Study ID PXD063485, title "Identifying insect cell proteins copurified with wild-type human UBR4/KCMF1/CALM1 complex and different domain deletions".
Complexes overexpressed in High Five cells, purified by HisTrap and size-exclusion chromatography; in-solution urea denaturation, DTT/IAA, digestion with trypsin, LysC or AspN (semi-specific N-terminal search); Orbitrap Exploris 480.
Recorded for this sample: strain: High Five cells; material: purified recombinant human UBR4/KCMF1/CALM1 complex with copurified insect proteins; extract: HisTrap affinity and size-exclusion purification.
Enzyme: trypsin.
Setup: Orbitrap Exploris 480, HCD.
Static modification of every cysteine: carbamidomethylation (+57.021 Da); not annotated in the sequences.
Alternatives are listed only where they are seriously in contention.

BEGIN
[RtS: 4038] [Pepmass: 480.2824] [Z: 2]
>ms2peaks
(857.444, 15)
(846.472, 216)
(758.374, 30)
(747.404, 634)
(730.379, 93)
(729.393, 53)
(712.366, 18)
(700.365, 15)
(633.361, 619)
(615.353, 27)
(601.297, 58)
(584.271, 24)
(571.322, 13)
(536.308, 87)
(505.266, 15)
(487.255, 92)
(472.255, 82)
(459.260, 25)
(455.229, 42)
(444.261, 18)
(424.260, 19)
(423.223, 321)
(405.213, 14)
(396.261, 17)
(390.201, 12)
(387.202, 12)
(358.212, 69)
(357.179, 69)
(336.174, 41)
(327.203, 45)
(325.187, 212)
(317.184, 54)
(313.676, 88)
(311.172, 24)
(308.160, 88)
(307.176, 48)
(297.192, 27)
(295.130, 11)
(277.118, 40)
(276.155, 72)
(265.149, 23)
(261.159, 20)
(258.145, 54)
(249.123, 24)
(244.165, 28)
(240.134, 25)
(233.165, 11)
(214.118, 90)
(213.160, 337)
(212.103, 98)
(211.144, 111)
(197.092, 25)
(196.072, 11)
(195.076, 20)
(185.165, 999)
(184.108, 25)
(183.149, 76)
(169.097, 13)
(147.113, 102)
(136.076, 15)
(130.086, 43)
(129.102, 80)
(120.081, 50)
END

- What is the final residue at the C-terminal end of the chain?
  K = lysine.

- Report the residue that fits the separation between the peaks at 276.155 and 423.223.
  The gap equals 147.068 and corresponds to phenylalanine (F), which has a residue mass of 147.068.

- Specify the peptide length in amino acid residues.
  Length: 8 residues.

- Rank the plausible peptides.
  IVNPLFEK, 99%

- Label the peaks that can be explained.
  185.17 → a2
747.40 → y6
633.36 → y5
213.16 → b2
423.22 → y3
846.47 → y7
325.19 → internal NPL
211.14 → internal PL
147.11 → y1
212.10 → internal NP
730.38 → y6-NH3
487.26 → internal PLFE
214.12 → internal VN
536.31 → y4
472.26 → internal NPLF
129.10 → y1-H2O
183.15 → internal PL-CO
276.16 → y2
358.21 → internal PLF
317.18 → y5(2+)
258.15 → y2-H2O
729.39 → y6-H2O
120.08 → F immonium
327.20 → b3
130.09 → y1-NH3
277.12 → internal FE
615.35 → y5-H2O
184.11 → internal NP-CO
311.17 → internal VNP
249.12 → internal FE-CO
261.16 → internal LF
424.26 → b4
396.26 → a4
405.21 → y3-H2O
390.20 → internal LFE
233.17 → internal LF-CO

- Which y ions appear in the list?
  y1, y2, y3, y4, y5, y6 and y7.

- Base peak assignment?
  m/z 185.165 is due to a2, that is, the first 2 residues (IV), charge 1+, minus CO.

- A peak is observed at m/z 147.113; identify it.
  What appears at m/z 147.113 is y1, namely the last residue (K), charge 1+.

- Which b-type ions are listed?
  b2, b3 and b4.